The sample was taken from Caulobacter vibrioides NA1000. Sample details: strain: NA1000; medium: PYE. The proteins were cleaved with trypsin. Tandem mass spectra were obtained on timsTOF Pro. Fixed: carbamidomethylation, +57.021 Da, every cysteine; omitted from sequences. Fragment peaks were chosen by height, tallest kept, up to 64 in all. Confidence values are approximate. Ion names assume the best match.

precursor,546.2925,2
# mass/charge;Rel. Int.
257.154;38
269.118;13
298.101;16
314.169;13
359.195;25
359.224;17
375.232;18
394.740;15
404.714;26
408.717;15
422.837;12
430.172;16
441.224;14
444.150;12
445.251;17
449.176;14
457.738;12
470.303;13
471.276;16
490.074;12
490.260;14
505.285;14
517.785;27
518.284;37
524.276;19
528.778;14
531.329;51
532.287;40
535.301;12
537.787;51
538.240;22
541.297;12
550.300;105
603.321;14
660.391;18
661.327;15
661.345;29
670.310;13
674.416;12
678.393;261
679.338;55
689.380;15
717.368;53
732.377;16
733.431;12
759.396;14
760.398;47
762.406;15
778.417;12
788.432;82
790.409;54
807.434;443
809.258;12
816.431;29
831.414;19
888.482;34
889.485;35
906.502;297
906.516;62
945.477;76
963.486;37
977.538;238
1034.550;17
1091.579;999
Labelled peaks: y4 (531.33), y5 +F (678.39), y6 +E (807.43), y7 +V (906.50), y8 +A (977.54), y9 +G (1034.55), y9(2+) (517.79), b7 (717.37), b8 +V (816.43), b8(2+) (408.72), b9 +E (945.48), y5-H2O (660.39), y6-NH3 (790.41), y7-H2O (888.48), y7-NH3 (889.49), prec-NH3(2+) (537.79), prec (1091.58), int. VEFR (532.29)
Best hit: GGAVEFRVEK
Confidence: confident
PTMs: none
Theoretical neutral mass: 1090.5771 Da
Precursor mass error: -6.1 ppm
Explained intensity: 72%
Bond coverage: 9 of 9
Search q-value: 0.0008
Protein: Large ribosomal subunit protein uL1 (rplA, B8H0P3)
Protein positions: 156-165
Organism: Caulobacter vibrioides
Measured neutral mass: 1090.570 Da
Order taken from the database: none